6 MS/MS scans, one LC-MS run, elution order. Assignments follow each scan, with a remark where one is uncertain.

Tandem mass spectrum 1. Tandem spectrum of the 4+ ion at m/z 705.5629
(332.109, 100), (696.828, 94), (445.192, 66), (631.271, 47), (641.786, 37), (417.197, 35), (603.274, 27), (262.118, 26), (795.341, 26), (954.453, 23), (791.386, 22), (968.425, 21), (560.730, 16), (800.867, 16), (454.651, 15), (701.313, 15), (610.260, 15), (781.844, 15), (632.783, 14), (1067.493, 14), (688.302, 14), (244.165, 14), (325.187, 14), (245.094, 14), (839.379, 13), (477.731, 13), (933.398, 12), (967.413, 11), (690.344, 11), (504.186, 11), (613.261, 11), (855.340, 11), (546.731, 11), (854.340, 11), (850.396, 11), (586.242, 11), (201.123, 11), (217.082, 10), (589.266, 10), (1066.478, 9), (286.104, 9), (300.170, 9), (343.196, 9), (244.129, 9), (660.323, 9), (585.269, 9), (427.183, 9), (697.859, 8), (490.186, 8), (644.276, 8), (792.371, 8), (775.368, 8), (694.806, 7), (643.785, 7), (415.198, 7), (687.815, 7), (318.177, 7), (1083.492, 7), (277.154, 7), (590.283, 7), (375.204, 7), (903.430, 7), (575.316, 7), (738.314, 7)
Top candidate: TSDPENPEVIVAQGNFEYTDKEGNK + a calcium ion in place of two protons (+37.947 Da) (site open) - 40%; alternatively something else - 60%
Fragment ions:
y2-NH3 244.13
b3-H2O 286.10
y3 318.18
y8 2+ 477.73
y5 575.32
y6 690.34
y12 2+ 701.31
y7 791.39
y14 2+ 800.87
y22 3+ 839.38
y15 2+ 850.40
y8 954.45
y9-NH3 1066.48
y9 1083.49

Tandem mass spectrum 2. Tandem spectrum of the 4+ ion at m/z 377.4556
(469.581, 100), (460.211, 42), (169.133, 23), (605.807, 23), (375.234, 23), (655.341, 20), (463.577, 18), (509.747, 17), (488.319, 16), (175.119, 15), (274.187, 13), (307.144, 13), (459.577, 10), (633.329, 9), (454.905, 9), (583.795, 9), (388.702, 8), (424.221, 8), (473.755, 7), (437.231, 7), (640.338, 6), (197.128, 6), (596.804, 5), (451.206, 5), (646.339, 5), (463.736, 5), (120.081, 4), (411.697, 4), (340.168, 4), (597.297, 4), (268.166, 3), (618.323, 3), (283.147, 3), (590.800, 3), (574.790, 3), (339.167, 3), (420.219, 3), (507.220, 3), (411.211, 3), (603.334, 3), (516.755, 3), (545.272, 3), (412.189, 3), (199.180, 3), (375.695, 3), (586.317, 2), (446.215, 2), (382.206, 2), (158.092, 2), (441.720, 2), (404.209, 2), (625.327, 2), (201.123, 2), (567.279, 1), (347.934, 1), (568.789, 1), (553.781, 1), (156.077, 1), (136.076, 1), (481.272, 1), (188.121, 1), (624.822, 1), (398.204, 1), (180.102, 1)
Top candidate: none found

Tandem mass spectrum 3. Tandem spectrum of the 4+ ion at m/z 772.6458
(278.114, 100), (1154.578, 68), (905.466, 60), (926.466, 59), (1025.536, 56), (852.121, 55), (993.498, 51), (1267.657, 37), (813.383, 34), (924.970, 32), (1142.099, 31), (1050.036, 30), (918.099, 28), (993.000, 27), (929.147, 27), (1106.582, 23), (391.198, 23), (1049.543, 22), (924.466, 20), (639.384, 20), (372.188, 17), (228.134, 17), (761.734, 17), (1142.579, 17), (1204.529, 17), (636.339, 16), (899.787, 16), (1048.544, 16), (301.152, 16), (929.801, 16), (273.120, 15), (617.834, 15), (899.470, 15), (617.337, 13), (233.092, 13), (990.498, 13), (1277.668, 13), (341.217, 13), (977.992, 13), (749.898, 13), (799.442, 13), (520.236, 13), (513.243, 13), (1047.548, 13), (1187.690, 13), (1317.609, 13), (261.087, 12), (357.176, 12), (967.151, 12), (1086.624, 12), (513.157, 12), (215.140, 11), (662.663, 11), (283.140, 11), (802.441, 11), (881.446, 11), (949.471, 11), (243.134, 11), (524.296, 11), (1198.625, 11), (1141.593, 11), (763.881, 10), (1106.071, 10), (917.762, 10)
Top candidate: VSNAC[+57.0215]GTIALIHSIANN[+0.9840]DDRINLAEGAFK isolated at M+2 - 30%; alternatively VSNAC[+57.0215]GTIALIHSIAN[+0.9840]NDDRINLAEGAFK isolated at M+2 - 30%; alternatively VSNAC[+57.0215]GTIALIHSIANNDDRIN[+0.9840]LAEGAFK isolated at M+2 - 15%; alternatively VSNAC[+57.0215]GTIALIHSIANNDDRINLAEGAFK isolated at M+3 - 15%
The extra dalton could be deamidation or an isotope peak.
Organism: Psylliodes chrysocephalus
Fragment ions (top candidate):
internal SNA 273.12
b3-H2O 283.14
b3 301.15
b4 372.19
y11 2+ 617.34
y11 2+ iso1 617.83
y18 3+ 662.66
y21 3+ 761.73
y22 3+ 799.44
y24 3+ 852.12
y16 2+ 881.45
y25 3+ 905.47
y17 2+ 924.97
y26 3+ 929.15
y27 3+ 967.15
y18 2+ 993.50
y19 2+ 1050.04
y20 2+ 1106.58
y21 2+ 1142.10
y22 2+ 1198.63
y24 2+ 1277.67

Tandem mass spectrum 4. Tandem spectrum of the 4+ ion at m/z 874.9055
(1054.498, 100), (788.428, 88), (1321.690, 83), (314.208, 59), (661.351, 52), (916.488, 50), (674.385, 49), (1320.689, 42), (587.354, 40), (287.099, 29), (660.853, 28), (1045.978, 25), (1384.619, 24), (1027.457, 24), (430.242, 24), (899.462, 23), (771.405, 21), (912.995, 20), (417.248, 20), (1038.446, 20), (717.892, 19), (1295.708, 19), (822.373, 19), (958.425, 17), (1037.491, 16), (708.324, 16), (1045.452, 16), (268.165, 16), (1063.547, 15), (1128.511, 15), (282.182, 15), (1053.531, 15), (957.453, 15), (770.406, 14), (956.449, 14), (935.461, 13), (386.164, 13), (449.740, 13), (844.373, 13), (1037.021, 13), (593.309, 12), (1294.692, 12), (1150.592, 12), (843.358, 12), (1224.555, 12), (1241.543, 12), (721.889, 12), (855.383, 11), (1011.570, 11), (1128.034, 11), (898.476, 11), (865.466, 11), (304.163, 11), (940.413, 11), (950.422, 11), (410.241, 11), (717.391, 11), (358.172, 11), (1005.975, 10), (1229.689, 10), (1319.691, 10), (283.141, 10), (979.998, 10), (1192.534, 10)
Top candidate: DGNVQNNLEAWFPPGHGDFYSSFQNSGLLER isolated at M+1 - 90%
Mods: none | Organism: Psylliodes chrysocephalus
Fragment ions:
b3 287.10
y2 304.16
a4 358.17
b4 386.16
y3 417.25
y8-H2O 2+ 449.74
y5 587.35
y6 674.39
y7-NH3 771.41
y7 788.43
y8-H2O 898.48
y8-NH3 899.46
y8 916.49
y17 2+ 957.45
y18 2+ 1005.98
y27 3+ 1037.49
b10-NH3 1038.45
y19-NH3 2+ 1045.98
y19 2+ 1054.50
y9 1063.55
y20 2+ 1128.03
y10 1150.59
b11 1241.54

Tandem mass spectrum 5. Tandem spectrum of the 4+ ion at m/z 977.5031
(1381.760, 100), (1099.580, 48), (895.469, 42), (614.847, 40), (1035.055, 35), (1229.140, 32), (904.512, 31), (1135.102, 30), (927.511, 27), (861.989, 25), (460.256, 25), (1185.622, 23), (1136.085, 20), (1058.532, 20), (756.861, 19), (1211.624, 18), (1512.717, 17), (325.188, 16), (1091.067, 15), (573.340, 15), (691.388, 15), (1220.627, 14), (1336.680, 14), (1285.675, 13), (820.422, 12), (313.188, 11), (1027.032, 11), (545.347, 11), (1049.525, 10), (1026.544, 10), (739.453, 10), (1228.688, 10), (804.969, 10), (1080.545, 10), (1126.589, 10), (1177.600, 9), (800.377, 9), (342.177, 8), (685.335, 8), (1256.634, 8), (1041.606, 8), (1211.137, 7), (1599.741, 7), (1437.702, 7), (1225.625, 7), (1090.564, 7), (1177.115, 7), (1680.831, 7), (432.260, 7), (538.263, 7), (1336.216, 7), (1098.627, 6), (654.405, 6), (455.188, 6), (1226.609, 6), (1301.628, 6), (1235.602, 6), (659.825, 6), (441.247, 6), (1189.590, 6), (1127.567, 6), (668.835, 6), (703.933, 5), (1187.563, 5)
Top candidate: VKDYNSITQWTLSTAENTMNMAVEVGRPIATPVIR isolated at M+1 - 90%
Mods: none | Organism: Psylliodes chrysocephalus
Fragment ions:
b3-H2O 325.19
y12 2+ 654.41
b11-H2O 2+ 659.83
b11 2+ 668.84
y13 2+ 703.93
y14 2+ 739.45
y15 2+ 804.97
b7 820.42
y16 2+ 861.99
y17 2+ 927.51
y19-NH3 2+ 1026.54
y19 2+ 1035.06
b9 1049.53
y20-H2O 2+ 1090.56
y20-NH3 2+ 1091.07
y20 2+ 1099.58
y21-NH3 2+ 1126.59
y21 2+ 1135.10
y22-NH3 2+ 1177.12
y22 2+ 1185.62
y23-NH3 2+ 1220.63
y23 2+ 1229.14
b10 1235.60
y24 2+ 1285.68
y25 2+ 1336.22
b11 1336.68

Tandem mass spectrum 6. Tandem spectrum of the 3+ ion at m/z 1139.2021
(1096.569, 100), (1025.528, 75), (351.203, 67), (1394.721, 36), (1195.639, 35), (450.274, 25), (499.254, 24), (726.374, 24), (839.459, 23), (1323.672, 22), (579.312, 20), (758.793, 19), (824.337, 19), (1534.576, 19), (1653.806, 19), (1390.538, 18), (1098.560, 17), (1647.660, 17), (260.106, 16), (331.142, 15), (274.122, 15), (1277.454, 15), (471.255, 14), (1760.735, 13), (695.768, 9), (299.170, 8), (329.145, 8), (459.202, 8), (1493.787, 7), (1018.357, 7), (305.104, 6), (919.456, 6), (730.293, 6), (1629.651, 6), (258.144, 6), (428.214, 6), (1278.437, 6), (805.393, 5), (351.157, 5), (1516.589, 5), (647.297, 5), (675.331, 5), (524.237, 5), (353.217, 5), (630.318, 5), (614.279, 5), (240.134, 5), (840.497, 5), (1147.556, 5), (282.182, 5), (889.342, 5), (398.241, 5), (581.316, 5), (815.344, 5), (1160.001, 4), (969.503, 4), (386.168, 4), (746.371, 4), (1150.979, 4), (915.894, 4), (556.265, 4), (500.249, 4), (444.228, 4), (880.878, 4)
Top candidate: AAADGIDDC[+57.0215]EGSDLSGLLC[+57.0215]VAQVAGELFEVFGK isolated at M+2 - 99%
Mods: carbamidomethylation on C9 and carbamidomethylation on C19 | Organism: Psylliodes chrysocephalus
Fragment ions:
internal LSG-H2O 240.13
internal LSG 258.14
internal C[+57.0215]V 260.11
internal LC[+57.0215] 274.12
internal VAQ 299.17
b4 329.15
internal C[+57.0215]VA 331.14
y3 351.20
b5 386.17
internal VAQV 398.24
internal GLLC[+57.0215] 444.23
y4 450.27
internal C[+57.0215]VAQ 459.20
a6 471.26
b6 499.25
y5 579.31
b7 614.28
y6 726.37
y7 839.46
b9 889.34
y9 1025.53
y10 1096.57
y11 1195.64
b13 1277.45
y12 1323.67
b14 1390.54
y13 1394.72
y14 1493.79
b16-H2O 1516.59
b16 1534.58
b17-H2O 1629.65
b17 1647.66
y15 1653.81
b18 1760.74

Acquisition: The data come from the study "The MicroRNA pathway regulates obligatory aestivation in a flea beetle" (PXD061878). The sample material stems from Psylliodes chrysocephalus. Whole bodies of four females pooled, urea/thiourea extraction, chloroform/methanol precipitation, trypsin digestion in RapiGest, C18 StageTip cleanup; nano-LC reversed phase on Q Exactive HF, data-dependent top-10 HCD, label-free quantification in MaxQuant. Recorded for this sample: material: whole body, adult females (pool of 4). The peptides result from digestion with trypsin. Fragmentation was carried out by HCD.